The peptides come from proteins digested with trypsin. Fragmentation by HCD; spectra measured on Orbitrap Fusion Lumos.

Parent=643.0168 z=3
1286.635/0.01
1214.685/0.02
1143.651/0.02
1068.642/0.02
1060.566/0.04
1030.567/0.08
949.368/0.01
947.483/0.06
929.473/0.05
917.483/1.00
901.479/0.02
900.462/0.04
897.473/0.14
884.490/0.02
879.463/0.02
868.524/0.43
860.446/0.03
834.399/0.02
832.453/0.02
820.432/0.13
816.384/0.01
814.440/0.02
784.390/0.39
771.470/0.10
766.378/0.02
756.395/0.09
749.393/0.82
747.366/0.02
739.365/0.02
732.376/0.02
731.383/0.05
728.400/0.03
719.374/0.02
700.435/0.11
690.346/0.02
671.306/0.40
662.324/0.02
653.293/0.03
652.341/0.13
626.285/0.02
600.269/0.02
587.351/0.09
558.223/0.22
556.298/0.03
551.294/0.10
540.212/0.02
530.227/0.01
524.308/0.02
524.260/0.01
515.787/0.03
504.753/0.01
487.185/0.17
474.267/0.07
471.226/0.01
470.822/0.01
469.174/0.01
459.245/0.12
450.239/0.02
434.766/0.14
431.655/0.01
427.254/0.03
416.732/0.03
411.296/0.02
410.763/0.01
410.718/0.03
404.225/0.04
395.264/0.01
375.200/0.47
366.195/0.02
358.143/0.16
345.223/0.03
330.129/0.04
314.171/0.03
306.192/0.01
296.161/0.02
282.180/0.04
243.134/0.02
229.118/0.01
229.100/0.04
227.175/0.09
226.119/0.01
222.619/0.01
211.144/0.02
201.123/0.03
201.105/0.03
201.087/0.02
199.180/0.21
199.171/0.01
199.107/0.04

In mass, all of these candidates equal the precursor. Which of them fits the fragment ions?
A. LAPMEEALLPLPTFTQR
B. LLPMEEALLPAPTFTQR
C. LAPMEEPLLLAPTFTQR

LLPMEEALLPAPTFTQR, labeled B. Matched b and y ion counts: 7 for A, 16 for B and 9 for C.

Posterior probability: 99%
Assigned peaks: int PT = 199.107, a2 = 199.180, int EA = 201.087, int PM-CO = 201.105, int LP = 211.144, b2 = 227.175, int PM = 229.100, int LPA = 282.180, int EAL-H2O = 296.161, int EAL = 314.171, int EEA = 330.129, int PME = 358.143, y6-H2O++ = 366.195, y6++ = 375.200, int ALLP = 395.264, y3 = 404.225, y7++ = 410.718, int EALL = 427.254, y8-H2O++ = 450.239, y8++ = 459.245, int LPME = 471.226, int PMEE = 487.185, y9++ = 515.787, y4 = 551.294, int PMEEA = 558.223, y5 = 652.341, int PMEEAL = 671.306, y6-H2O = 731.383, y6 = 749.393, a7 = 756.395, b7-H2O = 766.378, b7 = 784.390, y7 = 820.432, b8-H2O = 879.463, b8 = 897.473, y8-NH3 = 900.462, y8 = 917.483, y9 = 1030.567, y10 = 1143.651, y11 = 1214.685